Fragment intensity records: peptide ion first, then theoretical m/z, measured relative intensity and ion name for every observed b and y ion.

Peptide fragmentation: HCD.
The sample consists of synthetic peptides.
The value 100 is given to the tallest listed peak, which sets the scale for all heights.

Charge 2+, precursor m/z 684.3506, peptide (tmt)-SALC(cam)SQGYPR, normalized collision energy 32
175.1190 / 37 <y1+>
272.1717 / 45 <y2+>
317.2022 / 52 <b1+>
388.2393 / 57 <b2+>
435.2350 / 10 <y3+>
492.2565 / 19 <y4+>
501.3234 / 55 <b3+>
620.3151 / 9 <y5+>
661.3541 / 45 <b4+>
707.3471 / 27 <y6+>
748.3861 / 24 <b5+>
867.3777 / 48 <y7+>
876.4446 / 34 <b6+>
933.4661 / 94 <b7+>
980.4619 / 45 <y8+>
1051.4989 / 55 <y9+>
1096.5294 / 100 <b8+>
1193.5823 / 22 <b9+>

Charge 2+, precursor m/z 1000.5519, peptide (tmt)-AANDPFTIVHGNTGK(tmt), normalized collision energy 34
301.2073 / 28 <b1+>
372.2444 / 8 <b2+>
376.2757 / 13 <y1+>
433.2972 / 8 <y2+>
486.2874 / 10 <b3+>
534.3448 / 5 <y3+>
601.3143 / 100 <b4+>
648.3878 / 6 <y4+>
700.3984 / 7 <y11++>
705.4092 / 30 <y5+>
842.4682 / 29 <y6+>
845.4355 / 5 <b6+>
850.4519 / 6 <y14++>
941.5366 / 19 <y7+>
946.4832 / 8 <b7+>
1054.6206 / 5 <y8+>
1059.5673 / 12 <b8+>
1155.6683 / 6 <y9+>
1158.6356 / 12 <b9+>
1295.6946 / 4 <b10+>
1399.7896 / 39 <y11+>
1699.8965 / 5 <y14+>

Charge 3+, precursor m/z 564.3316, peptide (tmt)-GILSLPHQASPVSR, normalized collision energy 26
175.1190 / 14 <y1+>
229.6397 / 3 <y4++>
372.7036 / 3 <y7++>
400.2757 / 4 <b2+>
441.2330 / 14 <y8++>
458.2722 / 16 <y4+>
474.2974 / 57 <b7++>
489.7594 / 100 <y9++>
513.3598 / 3 <b3+>
538.3267 / 60 <b8++>
545.3042 / 34 <y5+>
546.3015 / 16 <y10++>
573.8453 / 30 <b9++>
600.3918 / 45 <b4+>
616.3413 / 73 <y6+>
665.8876 / 8 <b11++>
713.4759 / 99 <b5+>
744.3999 / 81 <y7+>
758.9379 / 4 <b13++>
810.5287 / 4 <b6+>
881.4588 / 26 <y8+>
947.5876 / 9 <b7+>
978.5115 / 18 <y9+>

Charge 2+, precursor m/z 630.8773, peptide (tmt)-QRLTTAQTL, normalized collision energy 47
132.1019 / 100 <y1+>
233.1496 / 70 <y2+>
358.2288 / 88 <b1+>
361.2082 / 2 <y3+>
364.7345 / 18 <b4++>
415.2583 / 70 <b5++>
450.7769 / 34 <b6++>
452.2665 / 4 <y8++>
514.3299 / 30 <b2+>
514.8062 / 30 <b7++>
565.3300 / 2 <b8++>
627.4139 / 4 <b3+>
728.4617 / 9 <b4+>
829.5093 / 29 <b5+>
900.5464 / 25 <b6+>
903.5258 / 5 <y8+>
1028.6050 / 5 <b7+>

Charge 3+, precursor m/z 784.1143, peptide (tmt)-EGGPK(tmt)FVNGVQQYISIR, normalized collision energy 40
175.1190 / 100 <y1+>
288.2030 / 11 <y2+>
359.2128 / 48 <b1+>
375.2350 / 18 <y3+>
416.2343 / 15 <b2+>
464.2868 / 38 <b5++>
473.2557 / 20 <b3+>
488.3191 / 13 <y4+>
537.8210 / 38 <b6++>
587.3552 / 40 <b7++>
644.3767 / 30 <b8++>
651.3824 / 17 <y5+>
672.8875 / 60 <b9++>
722.4216 / 39 <b10++>
779.4410 / 20 <y6+>
786.4509 / 41 <b11++>
850.4802 / 29 <b12++>
907.4996 / 26 <y7+>
927.5664 / 5 <b5+>
939.5436 / 10 <y14++>
968.0543 / 4 <y15++>
988.5539 / 10 <b14++>
996.5651 / 18 <y16++>
1006.5680 / 9 <y8+>
1063.5895 / 33 <y9+>
1074.6348 / 7 <b6+>
1088.6119 / 14 <b16++>
1177.6324 / 47 <y10+>
1276.7008 / 23 <y11+>
1423.7692 / 15 <y12+>

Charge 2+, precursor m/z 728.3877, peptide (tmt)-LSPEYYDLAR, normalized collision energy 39
175.1190 / 63 <y1+>
246.1561 / 8 <y2+>
343.2543 / 55 <b1+>
359.2401 / 100 <y3+>
430.2863 / 56 <b2+>
474.2671 / 6 <y4+>
527.3391 / 2 <b3+>
637.3304 / 6 <y5+>
656.3817 / 34 <b4+>
800.3937 / 22 <y6+>
819.4450 / 21 <b5+>
929.4363 / 4 <y7+>
982.5083 / 5 <b6+>
1026.4891 / 37 <y8+>
1097.5353 / 42 <b7+>
1113.5211 / 20 <y9+>
1210.6193 / 5 <b8+>

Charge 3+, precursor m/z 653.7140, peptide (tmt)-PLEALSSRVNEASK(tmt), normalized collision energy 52
327.2230 / 10 <b1+>
376.2757 / 67 <y1+>
440.3070 / 37 <b2+>
463.3078 / 32 <y2+>
534.3448 / 20 <y3+>
569.3496 / 100 <b3+>
640.3867 / 64 <b4+>
663.3875 / 6 <y4+>
753.4708 / 16 <b5+>
760.4175 / 6 <y12++>
777.4304 / 8 <y5+>
840.5028 / 8 <b6+>
927.5349 / 4 <b7+>

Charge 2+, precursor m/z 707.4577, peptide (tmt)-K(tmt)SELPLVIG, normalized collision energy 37
189.1234 / 3 <y2+>
458.7970 / 30 <b4++>
498.3286 / 1 <y5+>
507.3234 / 39 <b5++>
563.8654 / 100 <b6++>
587.4281 / 3 <b1+>
613.3997 / 36 <b7++>
669.9417 / 3 <b8++>
674.4601 / 2 <b2+>
803.5027 / 10 <b3+>
916.5868 / 13 <b4+>
1013.6395 / 2 <b5+>
1126.7236 / 8 <b6+>
1225.7920 / 4 <b7+>

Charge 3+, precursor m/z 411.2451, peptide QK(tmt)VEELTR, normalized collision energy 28
175.1190 / 72 <y1+>
243.6655 / 10 <b2++>
276.1666 / 32 <y2+>
293.1997 / 14 <b3++>
357.7210 / 4 <b4++>
389.2507 / 49 <y3+>
422.2423 / 2 <b5++>
486.3238 / 59 <b2+>
518.2933 / 92 <y4+>
552.3347 / 31 <y7++>
585.3922 / 3 <b3+>
647.3359 / 100 <y5+>
746.4043 / 43 <y6+>

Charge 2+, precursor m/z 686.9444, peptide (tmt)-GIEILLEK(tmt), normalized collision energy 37
287.1917 / 34 <b1+>
376.2757 / 61 <y1+>
400.2757 / 35 <b2+>
487.3102 / 4 <y6++>
505.3183 / 44 <y2+>
529.3184 / 100 <b3+>
618.4024 / 55 <y3+>
642.4024 / 74 <b4+>
731.4865 / 54 <y4+>
755.4865 / 76 <b5+>
844.5705 / 29 <y5+>
868.5705 / 41 <b6+>
973.6131 / 28 <y6+>
997.6131 / 33 <b7+>
1086.6971 / 8 <y7+>

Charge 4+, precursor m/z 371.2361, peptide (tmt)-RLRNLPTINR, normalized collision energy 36
175.1190 / 100 <y1+>
193.6393 / 7 <b1++>
219.1570 / 21 <b3+++>
257.1713 / 64 <b4+++>
289.1619 / 71 <y2+>
294.8660 / 10 <b5+++>
327.2169 / 18 <b6+++>
328.2319 / 20 <b3++>
360.8995 / 5 <b7+++>
386.2713 / 7 <b1+>
402.2459 / 80 <y3+>
441.7954 / 13 <b5++>
490.3218 / 8 <b6++>
499.3554 / 8 <b2+>
503.2936 / 89 <y4+>
540.8456 / 5 <b7++>
548.8329 / 3 <y9++>
600.3464 / 49 <y5+>
713.4304 / 7 <y6+>
769.4995 / 3 <b4+>